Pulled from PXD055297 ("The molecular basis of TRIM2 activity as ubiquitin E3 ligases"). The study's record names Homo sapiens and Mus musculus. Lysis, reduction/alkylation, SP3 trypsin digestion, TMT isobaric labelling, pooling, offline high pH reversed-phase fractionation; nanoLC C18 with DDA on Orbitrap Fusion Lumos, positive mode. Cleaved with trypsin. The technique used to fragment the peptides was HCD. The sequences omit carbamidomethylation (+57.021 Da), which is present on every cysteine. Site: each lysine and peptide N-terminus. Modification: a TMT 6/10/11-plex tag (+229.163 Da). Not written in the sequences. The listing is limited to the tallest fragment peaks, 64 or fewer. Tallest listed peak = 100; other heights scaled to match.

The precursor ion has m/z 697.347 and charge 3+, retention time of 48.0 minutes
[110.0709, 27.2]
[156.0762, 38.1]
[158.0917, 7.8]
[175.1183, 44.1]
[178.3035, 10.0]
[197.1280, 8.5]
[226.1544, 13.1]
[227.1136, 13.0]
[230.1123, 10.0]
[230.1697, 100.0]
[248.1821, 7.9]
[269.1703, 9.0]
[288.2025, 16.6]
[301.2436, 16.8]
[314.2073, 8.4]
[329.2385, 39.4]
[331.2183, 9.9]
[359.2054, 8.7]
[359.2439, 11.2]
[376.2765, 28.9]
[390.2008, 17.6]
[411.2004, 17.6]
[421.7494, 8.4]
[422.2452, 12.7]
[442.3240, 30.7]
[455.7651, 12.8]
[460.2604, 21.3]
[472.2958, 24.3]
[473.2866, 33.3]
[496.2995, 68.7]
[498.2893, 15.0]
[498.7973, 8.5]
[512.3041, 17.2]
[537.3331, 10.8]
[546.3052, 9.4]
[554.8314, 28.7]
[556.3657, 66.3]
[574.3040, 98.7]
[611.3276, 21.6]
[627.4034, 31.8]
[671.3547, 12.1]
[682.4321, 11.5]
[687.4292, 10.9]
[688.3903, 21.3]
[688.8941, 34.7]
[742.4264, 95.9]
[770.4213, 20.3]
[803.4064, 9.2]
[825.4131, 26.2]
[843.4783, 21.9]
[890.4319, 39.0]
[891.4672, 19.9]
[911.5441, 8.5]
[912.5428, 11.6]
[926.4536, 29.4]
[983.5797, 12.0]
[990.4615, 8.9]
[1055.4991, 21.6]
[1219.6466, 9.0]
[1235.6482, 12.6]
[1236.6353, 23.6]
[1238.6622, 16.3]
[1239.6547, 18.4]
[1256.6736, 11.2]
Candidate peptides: {"VLNADTQETM[Oxidation]MDHALR": 0.50, "VLNADTQETMM[Oxidation]DHALR": 0.45}
Neutral mass: 2089.019 Da
Peak annotations for the leading candidate: 175.1183 -> y1 +R, 288.2025 -> y2 +L, 359.2439 -> y3 +A, 496.2995 -> y4 +H, 611.3276 -> y5 +D, 990.4615 -> y8 +TM[Oxidation]M, 329.2385 -> b1 +V, 442.3240 -> b2 +L, 556.3657 -> b3 +N, 627.4034 -> b4 +A, 742.4264 -> b5 +D, 843.4783 -> b6 +T, 158.0917 -> y1-17, 926.4536 -> y8-64, 1055.4991 -> y9-64, 301.2436 -> a1, 110.0709 -> imm. H, 230.1697 -> tag ion